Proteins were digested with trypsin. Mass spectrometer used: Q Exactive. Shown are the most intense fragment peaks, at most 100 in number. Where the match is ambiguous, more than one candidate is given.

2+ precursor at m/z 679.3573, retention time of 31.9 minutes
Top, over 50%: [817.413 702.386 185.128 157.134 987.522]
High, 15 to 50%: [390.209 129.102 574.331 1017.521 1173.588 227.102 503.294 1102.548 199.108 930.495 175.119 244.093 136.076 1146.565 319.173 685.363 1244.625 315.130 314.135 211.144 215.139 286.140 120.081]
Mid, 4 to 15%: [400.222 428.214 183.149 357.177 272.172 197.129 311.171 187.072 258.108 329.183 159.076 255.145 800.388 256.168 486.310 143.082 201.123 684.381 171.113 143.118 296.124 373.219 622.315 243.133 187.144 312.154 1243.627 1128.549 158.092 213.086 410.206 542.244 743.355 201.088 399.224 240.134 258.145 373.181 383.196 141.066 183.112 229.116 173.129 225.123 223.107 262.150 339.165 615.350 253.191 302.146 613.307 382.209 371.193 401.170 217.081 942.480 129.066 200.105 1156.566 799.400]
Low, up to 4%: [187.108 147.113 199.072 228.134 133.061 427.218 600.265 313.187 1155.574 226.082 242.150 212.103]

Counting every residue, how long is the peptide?
The peptide has 14 residues.

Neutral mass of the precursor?
The calculation (m/z − 1.00728) × 2 returns 1356.700 Da.

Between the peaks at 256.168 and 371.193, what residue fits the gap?
Subtraction gives 115.025, which matches the residue mass of aspartate (D) (115.027).

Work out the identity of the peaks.
- y8, 817.413
- y7, 702.386
- b2, 185.128
- a2, 157.134
- y10, 987.522
- y4, 390.209
- y6, 574.331
- y12, 1173.588
- y5, 503.294
- y11, 1102.548
- y9, 930.495
- y1, 175.119
- int DQ, 244.093
- y3, 319.173
- y7-NH3, 685.363
- y13, 1244.625
- int DQA, 315.130
- int DGL, 286.140
- a5, 400.222
- b5, 428.214
- int LDQ, 357.177
- int AD, 187.072
- int AAD, 258.108
- int IAGS, 329.183
- int AD-CO, 159.076
- y8-NH3, 800.388
- b3, 256.168
- int AA, 143.082
- int LD-CO, 201.123
- y7-H2O, 684.381
- int GL, 171.113
- int GL-CO, 143.118
- y1-NH3, 158.092
- b5-H2O, 410.206
- y4-NH3, 373.181
- int LD, 229.116
- y2, 262.150
- y3-NH3, 302.146
- b4, 371.193
- int DGLD, 401.170
- int AG, 129.066
- int QA, 200.105
- y12-NH3, 1156.566
- y8-H2O, 799.400
- int QAI, 313.187
- y12-H2O, 1155.574
- int IAG, 242.150

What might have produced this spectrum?
IAADGLDQAIAGSR 99%